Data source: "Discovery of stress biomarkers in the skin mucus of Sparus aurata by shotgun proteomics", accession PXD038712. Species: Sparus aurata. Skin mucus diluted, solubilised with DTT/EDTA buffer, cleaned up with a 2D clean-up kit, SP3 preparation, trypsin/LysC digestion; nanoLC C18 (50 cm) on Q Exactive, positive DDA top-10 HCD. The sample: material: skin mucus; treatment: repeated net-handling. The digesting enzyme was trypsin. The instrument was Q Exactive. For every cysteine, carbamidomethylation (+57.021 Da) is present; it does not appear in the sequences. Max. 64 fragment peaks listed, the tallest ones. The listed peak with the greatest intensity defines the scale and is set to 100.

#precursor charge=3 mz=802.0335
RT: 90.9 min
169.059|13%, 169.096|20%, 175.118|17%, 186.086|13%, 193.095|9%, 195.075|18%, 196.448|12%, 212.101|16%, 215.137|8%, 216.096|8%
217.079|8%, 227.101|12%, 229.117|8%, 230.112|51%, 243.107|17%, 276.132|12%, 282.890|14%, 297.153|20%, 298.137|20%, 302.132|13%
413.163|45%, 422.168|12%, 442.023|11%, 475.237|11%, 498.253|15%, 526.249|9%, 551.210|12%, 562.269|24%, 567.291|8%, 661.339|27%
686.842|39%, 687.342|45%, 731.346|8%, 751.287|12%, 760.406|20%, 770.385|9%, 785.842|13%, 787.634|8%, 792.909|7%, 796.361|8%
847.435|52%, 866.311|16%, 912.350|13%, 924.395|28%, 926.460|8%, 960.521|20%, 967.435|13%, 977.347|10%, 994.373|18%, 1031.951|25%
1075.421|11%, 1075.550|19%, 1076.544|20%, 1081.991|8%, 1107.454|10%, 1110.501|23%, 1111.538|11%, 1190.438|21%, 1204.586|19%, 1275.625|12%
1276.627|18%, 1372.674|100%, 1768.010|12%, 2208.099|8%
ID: ANGVEINREQWIQDAEECDK
Assignment confidence: 99%
Mods: only the fixed ones
Precursor error: +1.1 ppm
Bond coverage: 11 of 19
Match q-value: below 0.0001
Protein match: Pre-mRNA-processing factor 6 (PRPF6, A0A671WGW6)
Location: 524-543
Organism: Sparus aurata
Residues whose order the peaks leave open: A1-N2, I6-Q10, A15-E16, C18-K20
Explained peaks: 422.168 y3 | 551.210 y4 | 751.287 y6 | 866.311 y7 | 994.373 y8 | 1107.454 y9 | 967.435 y15++ | 1031.951 y16++ | 186.086 b2 | 243.107 b3 | 1111.538 b10 | 977.347 y8-NH3 | 169.059 b2-NH3
Likely also present: TQPAEDISVVSWNR (2+, m/z 801.40): 175.118 y1 | 230.112 b2 | 475.237 y3 | 562.269 y4 | 661.339 y5 | 760.406 y6 | 847.435 y7 | 960.521 y8 | 1075.550 y9 | 1204.586 y10 | 1275.625 y11 | 1372.674 y12